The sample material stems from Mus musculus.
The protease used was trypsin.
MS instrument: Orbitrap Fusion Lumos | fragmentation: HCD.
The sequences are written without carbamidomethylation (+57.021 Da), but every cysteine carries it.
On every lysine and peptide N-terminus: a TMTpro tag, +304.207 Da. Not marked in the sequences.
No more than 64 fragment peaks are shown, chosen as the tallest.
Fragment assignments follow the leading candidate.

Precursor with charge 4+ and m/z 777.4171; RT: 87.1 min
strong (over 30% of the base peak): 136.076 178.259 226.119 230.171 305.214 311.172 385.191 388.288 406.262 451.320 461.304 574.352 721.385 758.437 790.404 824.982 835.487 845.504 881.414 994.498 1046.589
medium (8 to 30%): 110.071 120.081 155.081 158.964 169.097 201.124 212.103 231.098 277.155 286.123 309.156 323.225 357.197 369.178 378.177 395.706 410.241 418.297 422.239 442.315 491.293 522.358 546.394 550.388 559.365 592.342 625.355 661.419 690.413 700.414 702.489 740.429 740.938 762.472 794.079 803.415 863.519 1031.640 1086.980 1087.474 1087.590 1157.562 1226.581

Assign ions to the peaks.
451.320  y1
824.982  y9++
305.214  cleaved tag
881.414  b4
136.076  Imm-Y
994.498  b5
721.385  b3
559.365  y4++
740.938  y7++
690.413  y6++
120.081  Imm-F
1157.562  b6
592.342  b2
442.315  y2++
1226.581  b7-H2O
491.293  b1

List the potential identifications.
WTECLYSVDPATFDAYKK
Probability: 99%

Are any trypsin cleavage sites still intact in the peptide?
Yes, 1; the enzyme did not cut after K17.

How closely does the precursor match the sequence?
Compared with the calculated m/z (777.4149), the error amounts to +2.9 ppm.

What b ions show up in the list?
b1, b2, b3, b4, b5 and b6.

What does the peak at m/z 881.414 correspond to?
The ion b4 gives the peak at m/z 881.414; it corresponds to the first 4 residues (WTEC), charge 1+.